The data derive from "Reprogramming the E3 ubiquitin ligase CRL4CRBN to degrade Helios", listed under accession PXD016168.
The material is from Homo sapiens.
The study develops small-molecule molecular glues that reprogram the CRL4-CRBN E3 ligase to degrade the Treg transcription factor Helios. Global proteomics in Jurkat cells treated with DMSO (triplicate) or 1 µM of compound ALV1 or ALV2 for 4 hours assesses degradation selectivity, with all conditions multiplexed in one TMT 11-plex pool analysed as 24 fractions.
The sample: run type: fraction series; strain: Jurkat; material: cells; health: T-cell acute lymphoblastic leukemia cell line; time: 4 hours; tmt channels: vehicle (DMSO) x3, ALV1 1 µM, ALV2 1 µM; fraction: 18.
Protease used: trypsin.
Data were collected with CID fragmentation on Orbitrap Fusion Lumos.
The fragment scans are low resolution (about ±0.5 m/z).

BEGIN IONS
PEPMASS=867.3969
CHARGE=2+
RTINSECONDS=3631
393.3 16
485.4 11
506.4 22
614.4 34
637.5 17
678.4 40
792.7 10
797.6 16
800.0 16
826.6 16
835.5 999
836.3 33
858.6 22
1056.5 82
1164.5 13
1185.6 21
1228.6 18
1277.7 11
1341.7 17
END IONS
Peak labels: 678.4 [y5], 506.4 [b2 +(tmt)-YI], 637.5 [b3 +M], 1056.5 [b7], 1185.6 [b8 +E], 858.6 [p-H2O²⁺]
Peptide call: (tmt)-YIMC(cam)GSDEM(ox)NIR
Posterior probability: 0.99
Calculated monoisotopic mass: 1732.7786 Da | Mass error: +0.4 ppm | Intensity explained: 14% | Bonds covered: 4 of 11 | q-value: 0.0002 | Taxon: Homo sapiens | Precursor neutral mass: 1732.779 Da